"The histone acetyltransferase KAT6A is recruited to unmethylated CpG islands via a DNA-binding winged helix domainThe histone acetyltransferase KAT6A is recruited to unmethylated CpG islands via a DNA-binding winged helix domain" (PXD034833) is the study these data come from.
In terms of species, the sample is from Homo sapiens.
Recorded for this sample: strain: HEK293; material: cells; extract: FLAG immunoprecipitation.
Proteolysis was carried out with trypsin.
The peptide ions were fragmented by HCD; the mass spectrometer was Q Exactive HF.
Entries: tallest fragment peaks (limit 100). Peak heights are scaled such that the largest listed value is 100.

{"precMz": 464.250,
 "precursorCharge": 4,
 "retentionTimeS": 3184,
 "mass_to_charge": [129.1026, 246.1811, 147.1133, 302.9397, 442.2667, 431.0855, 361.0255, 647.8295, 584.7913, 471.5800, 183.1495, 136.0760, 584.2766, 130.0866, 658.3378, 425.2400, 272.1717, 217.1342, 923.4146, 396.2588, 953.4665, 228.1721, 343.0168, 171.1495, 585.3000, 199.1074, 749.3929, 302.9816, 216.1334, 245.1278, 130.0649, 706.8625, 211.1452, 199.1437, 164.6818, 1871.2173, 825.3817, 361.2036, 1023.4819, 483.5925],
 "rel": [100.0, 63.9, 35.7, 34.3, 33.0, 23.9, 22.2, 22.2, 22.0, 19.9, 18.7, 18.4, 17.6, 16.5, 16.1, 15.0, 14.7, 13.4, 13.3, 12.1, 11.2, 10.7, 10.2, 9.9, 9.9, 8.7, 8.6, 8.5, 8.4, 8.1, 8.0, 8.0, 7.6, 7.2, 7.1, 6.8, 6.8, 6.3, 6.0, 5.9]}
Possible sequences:
1. KVVDPFSKKDWYDVK [confident]
Chemical formula: C88H132N20O24
Calculated mass: 1852.9723 Da
Matched intensity: 53%
Bonds covered: 8 of 14
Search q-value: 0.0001
Protein match: Small ribosomal subunit protein eS1 (RPS3A, P61247)
Protein positions: 20-34
Protein's organism: Homo sapiens
Precursor neutral mass: 1852.971 Da
Stretches of unproven order: K1-V2, V3-D4, F6-K8, D10-Y12
Matched peaks: 147.1133 is y1, 246.1811 is y2, 361.2036 is y3, 825.3817 is y6, 953.4665 is y7, 658.3378 is y10++, 706.8625 is y11++, 471.5800 is y11+++, 228.1721 is b2, 442.2667 is b4, 129.1026 is y1-H2O, 130.0866 is y1-NH3, 211.1452 is b2-NH3, 425.2400 is b4-NH3, 136.0760 is Y immonium